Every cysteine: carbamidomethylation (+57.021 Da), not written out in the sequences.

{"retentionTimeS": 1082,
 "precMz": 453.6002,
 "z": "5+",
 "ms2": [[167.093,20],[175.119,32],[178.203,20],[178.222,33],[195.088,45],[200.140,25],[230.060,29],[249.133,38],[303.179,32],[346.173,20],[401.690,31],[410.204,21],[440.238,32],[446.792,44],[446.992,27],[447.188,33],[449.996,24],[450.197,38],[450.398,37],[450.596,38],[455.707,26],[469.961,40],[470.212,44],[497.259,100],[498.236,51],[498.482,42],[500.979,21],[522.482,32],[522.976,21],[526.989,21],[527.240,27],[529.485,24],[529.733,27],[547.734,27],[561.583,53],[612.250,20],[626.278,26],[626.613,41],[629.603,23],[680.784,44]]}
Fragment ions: y1 = 175.119 | y2 = 303.179 | y3 = 440.238 | y4 = 497.259 | y4^2 = 249.133 | y6^2 = 346.173 | y7^2 = 410.204 | y9^2 = 547.734 | y10^2 = 612.250 | y11^2 = 680.784 | y14^3 = 561.583 | y16^3 = 626.278 | y7-NH3^2 = 401.690 | p-H2O^5 = 449.996 | p-NH3^5 = 450.197 | GH-CO internal = 167.093 | GH internal = 195.088 | p-NH3^5 M+1 = 450.398 | p-NH3^5 M+2 = 450.596 | y16^3 M+1 = 626.613
Interpretation: CNLGHGHKHECDQGHGHQR 99%
Mods: only the fixed ones | Formula: C89H134N38O29S2 | Calculated monoisotopic mass: 2262.9620 Da | Intensity explained: 54% | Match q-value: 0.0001 | Source protein: Cystatin kininogen-type domain-containing protein (KNG1, G7MK69) | Protein positions: 439-457 | Species: Macaca mulatta | Measured neutral mass: 2262.965 Da | Order not fixed by the main ion series: C1-L3, G4-H5, G6-K8, C11-D12, G14-H15

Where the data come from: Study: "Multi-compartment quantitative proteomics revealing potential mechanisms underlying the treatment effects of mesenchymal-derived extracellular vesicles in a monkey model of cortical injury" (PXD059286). The material is from Macaca mulatta. Aged female rhesus monkeys received a cortical injury to the hand area of primary motor cortex and were given intravenous vehicle (PBS) or mesenchymal stromal cell-derived extracellular vesicles; brain tissue, CSF and plasma proteomes were profiled over time. These runs are depleted plasma collected 14 days after injury, before the second infusion, from six monkeys. High Select depletion of abundant plasma proteins, detergent-cocktail extraction, precipitation and on-pellet trypsin digestion (SEPOD); nano-LC on 65 cm CSH C18 column, 180 min gradient, Orbitrap Fusion Lumos DDA, 240k MS1, HCD MS2 in Orbitrap. The peptides result from digestion with trypsin. Acquisition details: instrument Orbitrap Fusion Lumos, fragmentation HCD.